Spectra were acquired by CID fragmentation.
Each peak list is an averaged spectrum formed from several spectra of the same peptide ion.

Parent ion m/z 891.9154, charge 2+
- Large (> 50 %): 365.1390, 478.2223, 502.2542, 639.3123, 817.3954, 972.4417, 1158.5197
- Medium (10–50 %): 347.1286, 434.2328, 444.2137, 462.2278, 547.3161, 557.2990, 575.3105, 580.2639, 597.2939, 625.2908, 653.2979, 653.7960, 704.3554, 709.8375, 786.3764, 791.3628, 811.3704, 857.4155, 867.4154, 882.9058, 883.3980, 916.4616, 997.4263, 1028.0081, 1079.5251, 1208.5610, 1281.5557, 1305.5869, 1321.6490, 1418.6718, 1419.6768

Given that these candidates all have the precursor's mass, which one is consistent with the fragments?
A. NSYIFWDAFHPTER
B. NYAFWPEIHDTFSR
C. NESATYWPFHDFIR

Answer: A
In terms of matched b and y ions, the counts are 17 for A, 2 for B and 0 for C.

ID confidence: 99%
Matched peaks:
347.1286 → b(3)-H2O
365.1390 → b(3)
478.2223 → b(4)
502.2542 → y(4)
597.2939 → a(5)
625.2908 → b(5)
639.3123 → y(5)
653.2979 → y(10) 2+
653.7960 → y(10) 2+ 13C
709.8375 → y(11) 2+
786.3764 → y(6)
791.3628 → y(12) 2+
811.3704 → b(6)
857.4155 → y(7)
882.9058 → precursor-H2O 2+
883.3980 → precursor-NH3 2+
972.4417 → y(8)
997.4263 → b(8)
1158.5197 → y(9)
1281.5557 → b(10)
1305.5869 → y(10)
1418.6718 → y(11)
1419.6768 → y(11) 13C